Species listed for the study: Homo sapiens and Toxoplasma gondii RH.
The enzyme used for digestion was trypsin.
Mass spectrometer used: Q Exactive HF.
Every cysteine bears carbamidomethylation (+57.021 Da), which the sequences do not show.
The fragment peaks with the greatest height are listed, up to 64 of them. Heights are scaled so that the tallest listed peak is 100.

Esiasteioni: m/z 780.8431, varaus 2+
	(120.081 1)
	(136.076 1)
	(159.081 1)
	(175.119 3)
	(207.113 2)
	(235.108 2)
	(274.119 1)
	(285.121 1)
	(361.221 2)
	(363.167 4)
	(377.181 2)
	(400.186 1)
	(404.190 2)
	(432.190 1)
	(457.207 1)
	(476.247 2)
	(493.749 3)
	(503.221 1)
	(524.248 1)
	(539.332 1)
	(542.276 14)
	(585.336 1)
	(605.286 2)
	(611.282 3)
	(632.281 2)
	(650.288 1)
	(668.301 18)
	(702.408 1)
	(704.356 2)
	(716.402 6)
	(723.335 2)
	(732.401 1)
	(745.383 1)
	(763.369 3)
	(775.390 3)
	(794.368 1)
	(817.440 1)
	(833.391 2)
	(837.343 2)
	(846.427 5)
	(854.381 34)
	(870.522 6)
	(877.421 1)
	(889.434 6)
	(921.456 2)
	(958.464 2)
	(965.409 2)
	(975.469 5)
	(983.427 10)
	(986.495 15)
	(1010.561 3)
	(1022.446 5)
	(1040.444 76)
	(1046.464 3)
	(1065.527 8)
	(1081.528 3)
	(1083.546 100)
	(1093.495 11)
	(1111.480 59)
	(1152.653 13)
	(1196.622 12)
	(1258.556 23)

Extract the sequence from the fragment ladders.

For the precursor at m/z 780.8431 in charge state 2+, the neutral mass is 1559.672 Da.

Start at 19.018 (water plus a proton) and follow the y series from the C-terminus:
y1 175.119: +156.101 = R
y3 377.181: +202.062 = perhaps A + M, or D + S (order unknown)
y4 524.248: +147.067 = F
y5 611.282: +87.034 = S
y6 668.301: +57.019 = G
y7 854.381: +186.080 = W
y8 983.427: +129.046 = E
y9 1040.444: +57.017 = G
y10 1111.480: +71.036 = A
y11 1258.556: +147.076 = F
Last y ion to whole peptide (MH+): 302.12 = a gap of unknown composition

That gives (302.12 Da)FAGEWGSF(202.062 Da)R; these steps do not settle the rest.

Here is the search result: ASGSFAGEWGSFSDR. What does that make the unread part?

The gap of 302.12 is ASGS, calculated 302.123.
The gap of 202.062 is SD, calculated 202.059.
Peptide mass: 1559.664 Da (calculated).

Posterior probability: 0.99
Fragment annotation:
- immonium F, 120.081
- y(1), 175.119
- b(4)-H2O, 285.121
- y(3), 377.181
- b(5)-H2O, 432.190
- b(6)-H2O, 503.221
- y(4), 524.248
- y(5), 611.282
- y(6)-H2O, 650.288
- y(6), 668.301
- y(7), 854.381
- y(8)-H2O, 965.409
- y(8), 983.427
- y(9)-H2O, 1022.446
- y(9), 1040.444
- y(10), 1111.480
- y(11), 1258.556
Another precursor seems to contribute: SFQLPPNAVEDSVR (2+, m/z 779.90): b(2) 235.108, y(3) 361.221, b(3) 363.167, y(4) 476.247, y(5) 605.286, y(6) 704.356, y(8) 889.434, y(9) 986.495, b(10) 1083.546